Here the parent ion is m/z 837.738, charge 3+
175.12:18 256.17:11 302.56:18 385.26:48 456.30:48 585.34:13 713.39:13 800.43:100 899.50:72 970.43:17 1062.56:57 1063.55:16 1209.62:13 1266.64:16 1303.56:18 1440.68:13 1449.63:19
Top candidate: THRDDMTLTSSGFYVSQEAPIR (0.99)
Molecular formula: C107H167N31O37S
Theoretical neutral mass: 2510.1860 Da
Matched intensity: 85%
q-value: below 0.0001
Source protein: 3,4-dihydroxyphenylacetate 2,3-dioxygenase (hpaD, A0ACD4B909)
Measured neutral mass: 2510.192 Da
Order not shown by the fragments: T1-L8, T9-S11, P20-I21
Matched peaks: 175.12 y1; 385.26 y3; 456.30 y4; 585.34 y5; 713.39 y6; 800.43 y7; 899.50 y8; 1062.56 y9; 1209.62 y10; 1266.64 y11; 970.43 b8; 1449.63 b13

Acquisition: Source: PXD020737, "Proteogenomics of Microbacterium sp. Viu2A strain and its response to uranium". The sample material stems from Microbacterium sp. Conditions of this sample: strain: Viu2A. The proteins had been digested by trypsin. Data were collected on Q Exactive HF.